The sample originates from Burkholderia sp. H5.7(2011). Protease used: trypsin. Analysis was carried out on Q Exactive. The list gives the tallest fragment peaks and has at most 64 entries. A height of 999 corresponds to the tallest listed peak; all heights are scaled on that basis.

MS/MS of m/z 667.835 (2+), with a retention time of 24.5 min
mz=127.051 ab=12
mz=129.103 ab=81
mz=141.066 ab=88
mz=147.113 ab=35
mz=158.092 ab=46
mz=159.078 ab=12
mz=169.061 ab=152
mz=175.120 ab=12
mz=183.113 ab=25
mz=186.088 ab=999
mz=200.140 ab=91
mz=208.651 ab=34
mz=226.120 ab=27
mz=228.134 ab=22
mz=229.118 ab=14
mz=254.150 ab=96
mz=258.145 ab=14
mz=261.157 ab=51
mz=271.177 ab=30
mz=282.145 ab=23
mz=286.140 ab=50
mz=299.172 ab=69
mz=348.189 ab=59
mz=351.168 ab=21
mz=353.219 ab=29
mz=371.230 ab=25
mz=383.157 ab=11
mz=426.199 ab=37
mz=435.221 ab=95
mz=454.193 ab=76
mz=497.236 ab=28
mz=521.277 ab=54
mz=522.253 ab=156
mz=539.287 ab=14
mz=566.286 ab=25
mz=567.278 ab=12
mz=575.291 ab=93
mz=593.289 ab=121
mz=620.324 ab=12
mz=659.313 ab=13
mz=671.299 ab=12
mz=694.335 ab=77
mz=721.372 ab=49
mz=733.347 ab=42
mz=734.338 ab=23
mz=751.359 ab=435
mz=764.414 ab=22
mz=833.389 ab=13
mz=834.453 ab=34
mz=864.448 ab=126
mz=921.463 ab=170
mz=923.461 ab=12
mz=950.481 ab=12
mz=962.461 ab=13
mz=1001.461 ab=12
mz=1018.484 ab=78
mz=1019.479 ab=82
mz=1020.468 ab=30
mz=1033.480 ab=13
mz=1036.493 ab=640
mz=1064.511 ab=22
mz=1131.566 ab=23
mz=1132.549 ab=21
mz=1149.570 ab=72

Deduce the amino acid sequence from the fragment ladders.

The precursor at m/z 667.835 with charge 2+ has a neutral mass of 1333.655 Da.

For the y series, read from the C-terminus and start from water plus a proton (19.018):
y1 147.113: +128.095 = K
y2 261.157: +114.044 = N
y3 348.189: +87.032 = S
y4 435.221: +87.032 = S
y5 522.253: +87.032 = S
y6 593.289: +71.036 = A
y7 694.335: +101.046 = T
y8 751.359: +57.024 = G
y9 864.448: +113.089 = L/I
y10 921.463: +57.015 = G
y11 1036.493: +115.030 = a mass that would fit D
y12 1149.570: +113.077 = L/I
From the final y ion to the whole peptide (MH+): 185.09 = possibly A + N, or G + Q (order not shown)

Reading the b ions from the N-terminus, with a proton (1.007) as the start:
b2 186.088: +185.081 = possibly A + N, or G + Q (order not shown)
b3 299.172: +113.084 = L/I

What the steps support is [185.081 Da]L[115.030 Da]GLGTASSSNK; they leave the rest open. Read L as L or I.

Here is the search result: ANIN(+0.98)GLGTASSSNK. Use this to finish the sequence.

185.081 = AN (calculated 185.080)
115.030 = N(+0.98) (calculated 115.027)
Whole peptide: calculated 1333.647 Da, measured 1333.655.

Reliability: 99%
Fragment assignments: y1+ 147.113, y2+ 261.157, y3+ 348.189, y4+ 435.221, y5+ 522.253, y6+ 593.289, y7+ 694.335, y8+ 751.359, y9+ 864.448, y10+ 921.463, y11+ 1036.493, y12+ 1149.570, y12++ 575.291, b2+ 186.088, b3+ 299.172, y1-H2O+ 129.103, y8-H2O+ 733.347, y8-NH3+ 734.338, y11-H2O+ 1018.484, y12-H2O+ 1131.566, y12-NH3+ 1132.549, b2-NH3+ 169.061, b3-NH3+ 282.145, b5-NH3+ 454.193, b6-NH3+ 567.278, a2+ 158.092, a3+ 271.177, prec-NH3++ 659.313, internal-GT-H2O 141.066, internal-GT 159.078, internal-NI-CO 200.140, internal-NI 228.134, internal-IN(+0.98) 229.118, internal-IN(+0.98)G 286.140, y11-H2O+ M+1 1019.479